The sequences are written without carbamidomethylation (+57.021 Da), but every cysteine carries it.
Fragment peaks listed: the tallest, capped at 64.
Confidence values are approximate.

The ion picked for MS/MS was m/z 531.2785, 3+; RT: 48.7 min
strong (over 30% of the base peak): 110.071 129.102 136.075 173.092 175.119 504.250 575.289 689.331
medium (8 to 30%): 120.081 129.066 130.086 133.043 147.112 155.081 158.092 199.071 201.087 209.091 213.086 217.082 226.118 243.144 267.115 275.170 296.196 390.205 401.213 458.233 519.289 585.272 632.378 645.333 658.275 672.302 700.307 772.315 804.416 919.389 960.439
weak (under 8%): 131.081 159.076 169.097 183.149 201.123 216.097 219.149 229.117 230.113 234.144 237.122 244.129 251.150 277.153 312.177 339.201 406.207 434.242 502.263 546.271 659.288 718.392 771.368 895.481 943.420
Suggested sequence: NKYLIN(+0.98)GVNANNTR, 99%
Modified residues: deamidation on N6; Chemical formula: C67H110N22O23; Mass error: +1.4 ppm; Explained intensity: 46%; Cleavages seen: 10 of 13; Source protein: Structural maintenance of chromosomes protein 2 (SMC2, O95347); Protein positions: 113-126; Protein's organism: Homo sapiens; Order taken from the database: N1-K2, N6-G7, N12-T13
Ions assigned:
m/z 689.331: y6
m/z 575.289: y5
m/z 175.119: y1
m/z 136.075: immonium Y
m/z 504.250: y4
m/z 672.302: y6-NH3
m/z 519.289: b4
m/z 226.118: b2-NH3
m/z 243.144: b2
m/z 804.416: b7
m/z 632.378: b5
m/z 158.092: y1-NH3
m/z 960.439: y9
m/z 390.205: y3
m/z 277.153: YL internal
m/z 201.123: IN(+0.98)-CO internal
m/z 943.420: y9-NH3
m/z 216.097: NT internal
m/z 229.117: IN(+0.98) internal
m/z 502.263: b4-NH3
m/z 406.207: b3
m/z 771.368: y7-NH3

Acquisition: The sample was prepared from Homo sapiens. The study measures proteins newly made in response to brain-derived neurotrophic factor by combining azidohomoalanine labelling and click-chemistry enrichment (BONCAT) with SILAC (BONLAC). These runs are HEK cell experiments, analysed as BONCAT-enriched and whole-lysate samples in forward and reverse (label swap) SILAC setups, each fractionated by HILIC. Sample conditions: material: cultured cells; fraction: HILIC fraction 13. The proteins were cleaved with trypsin. Spectra were acquired by HCD fragmentation.